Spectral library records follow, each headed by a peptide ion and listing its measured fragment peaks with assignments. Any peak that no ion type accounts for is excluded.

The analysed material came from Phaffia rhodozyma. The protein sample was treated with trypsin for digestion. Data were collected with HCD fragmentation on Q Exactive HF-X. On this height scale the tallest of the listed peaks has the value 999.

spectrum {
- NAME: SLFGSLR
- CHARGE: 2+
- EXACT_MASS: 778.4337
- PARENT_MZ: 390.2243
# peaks
120.081 (292) "imm F"
173.128 (999) "a2"
175.119 (130) "y1"
201.123 (187) "b2"
288.203 (23) "y2"
290.165 (40) "y5(2+)"
375.234 (42) "y3"
432.256 (372) "y4"
562.297 (45) "y5-NH3"
579.325 (869) "y5"
}
Match confidence: 90%

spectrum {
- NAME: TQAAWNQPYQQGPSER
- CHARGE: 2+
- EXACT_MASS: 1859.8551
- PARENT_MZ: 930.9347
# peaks
159.092 (120) "imm W"
175.119 (114) "y1"
200.103 (52) "internal QA"
230.113 (420) "b2"
243.109 (54) "internal NQ"
271.140 (48) "internal QAA"
283.140 (59) "b3-H2O"
301.130 (65) "internal WN"
301.150 (469) "b3"
354.178 (55) "b4-H2O"
355.160 (48) "b4-NH3"
372.188 (272) "b4"
429.188 (61) "internal WNQ"
488.246 (114) "y4"
500.223 (43) "internal AWNQ"
540.255 (39) "b5-H2O"
545.268 (271) "y5"
558.267 (104) "b5"
655.284 (67) "b6-NH3"
656.298 (52) "y6-NH3"
672.309 (46) "b6"
673.324 (177) "y6"
783.342 (52) "b7-NH3"
784.355 (62) "y7-NH3"
800.369 (86) "b7"
801.378 (124) "y7"
964.444 (76) "y8"
1044.475 (46) "y9-NH3"
1061.500 (999) "y9"
1189.560 (171) "y10"
1286.576 (40) "y11-NH3"
1303.599 (271) "y11"
1304.604 (280) "y11+i"
1489.682 (171) "y12"
1490.691 (181) "y12+i"
1560.714 (63) "y13"
1561.718 (81) "y13+i"
1631.747 (63) "y14"
1632.755 (88) "y14+i"
}
Match confidence: 99%

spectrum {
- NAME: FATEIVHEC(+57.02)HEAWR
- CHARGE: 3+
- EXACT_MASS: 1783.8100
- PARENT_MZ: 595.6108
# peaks
110.071 (137) "imm H"
120.081 (999) "imm F"
175.119 (100) "y1"
191.118 (434) "a2"
203.103 (49) "internal TE-CO"
213.087 (31) "internal TE-H2O"
219.113 (268) "b2"
231.097 (162) "internal TE"
237.134 (46) "internal VH"
267.108 (36) "internal HE"
284.124 (46) "internal ATE-H2O"
302.134 (31) "internal ATE"
344.182 (101) "internal TEI"
432.234 (92) "y3"
485.201 (34) "y7-H2O(2+)"
561.278 (77) "y4"
562.738 (442) "y8(2+)"
612.271 (211) "y9(2+)"
668.813 (165) "y10(2+)"
698.336 (46) "y5"
724.330 (41) "y11-H2O(2+)"
724.833 (42) "y11-H2O(2+)+i"
733.335 (84) "y11(2+)"
775.353 (33) "y12-NH3(2+)"
783.859 (262) "y12(2+)"
810.372 (39) "y13-H2O(2+)"
810.873 (54) "y13-H2O(2+)+i"
819.375 (124) "y13(2+)"
858.366 (134) "y6"
987.410 (203) "y7"
1124.469 (195) "y8"
1223.540 (50) "y9"
}
Match confidence: 99%

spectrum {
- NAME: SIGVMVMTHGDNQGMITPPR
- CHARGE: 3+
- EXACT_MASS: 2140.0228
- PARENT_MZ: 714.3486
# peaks
110.071 (52) "imm H"
129.102 (101) "internal GV-CO"
157.097 (25) "internal GV"
171.113 (24) "internal IG"
173.128 (999) "a2"
175.119 (83) "y1"
201.123 (292) "b2"
203.121 (43) "internal VM-CO"
231.116 (55) "internal VM"
239.114 (20) "internal TH"
258.145 (294) "b3"
272.172 (22) "y2"
288.137 (77) "internal GVM"
329.218 (118) "a4"
339.203 (29) "b4-H2O"
352.198 (42) "y3-NH3"
357.212 (55) "b4"
369.224 (306) "y3"
387.206 (42) "internal GVMV"
470.272 (187) "y4"
488.254 (25) "b5"
583.356 (131) "y5"
653.307 (25) "y12-NH3(2+)"
661.817 (137) "y12(2+)"
712.340 (89) "y13(2+)"
771.421 (131) "y7"
777.860 (88) "y14(2+)"
818.885 (35) "y15-NH3(2+)"
827.397 (108) "y15(2+)"
884.410 (35) "y16-NH3(2+)"
892.915 (176) "y16(2+)"
942.448 (23) "y17(2+)"
962.452 (44) "y18-NH3(2+)"
970.959 (249) "y18(2+)"
1013.521 (50) "y9"
1128.545 (42) "y10"
1185.567 (196) "y11"
1322.627 (65) "y12"
1423.673 (54) "y13"
1554.707 (34) "y14"
1555.715 (39) "y14+i"
}
Match confidence: 99%